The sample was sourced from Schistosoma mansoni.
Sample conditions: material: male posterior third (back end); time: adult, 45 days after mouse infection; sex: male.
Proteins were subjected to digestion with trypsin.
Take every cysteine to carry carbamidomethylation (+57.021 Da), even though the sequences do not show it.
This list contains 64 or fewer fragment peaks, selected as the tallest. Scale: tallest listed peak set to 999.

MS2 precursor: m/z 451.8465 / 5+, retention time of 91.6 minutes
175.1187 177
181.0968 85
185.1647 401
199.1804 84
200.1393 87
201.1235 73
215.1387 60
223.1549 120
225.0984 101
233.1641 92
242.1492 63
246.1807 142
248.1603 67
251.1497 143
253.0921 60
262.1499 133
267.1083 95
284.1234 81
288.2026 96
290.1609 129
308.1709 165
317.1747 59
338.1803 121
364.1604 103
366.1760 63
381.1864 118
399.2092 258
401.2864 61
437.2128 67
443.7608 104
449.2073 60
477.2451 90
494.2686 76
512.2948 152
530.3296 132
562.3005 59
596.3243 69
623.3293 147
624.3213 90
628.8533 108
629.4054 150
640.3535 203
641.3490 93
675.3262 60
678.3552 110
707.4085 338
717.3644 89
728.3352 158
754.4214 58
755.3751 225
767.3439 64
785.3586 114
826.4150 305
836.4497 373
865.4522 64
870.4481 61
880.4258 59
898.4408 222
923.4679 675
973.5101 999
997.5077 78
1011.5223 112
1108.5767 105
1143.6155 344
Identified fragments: 923.4679 -> y8, 826.4150 -> y7, 399.2092 -> y3, 755.3751 -> y6, 640.3535 -> y5, 175.1187 -> y1, 512.2948 -> y4, 623.3293 -> b5-18, 262.1499 -> y2, 338.1803 -> internal-LSH, 381.1864 -> b3, 678.3552 -> y12-18^2, 364.1604 -> b3-17, 641.3490 -> b5, 624.3213 -> b5-17, 477.2451 -> b4-17, 284.1234 -> internal-PAD, 494.2686 -> b4, 865.4522 -> b7-17, 366.1760 -> internal-DHI, 754.4214 -> b6
Candidate: KDHIFLQLSHLPADQLHSR
Posterior probability: 99%
Share of listed intensity explained: 35%; Backbone bonds with an ion: 12 of 18; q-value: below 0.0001; Protein match: Succinate dehydrogenase [ubiquinone] flavoprotein subunit, mitochondrial (G4LY63); Residues: 344-362; Protein's organism: Schistosoma mansoni; Neutral mass: 2254.196 Da; Stretches of unproven order: K1-H3, Q7-L11
Probably co-isolated: VIGIHEGFSGLVK/3 at m/z 452.59, with 246.1807 -> y2, 707.4085 -> y7, 836.4497 -> y8, 973.5101 -> y9, 997.5077 -> b10, 1143.6155 -> y11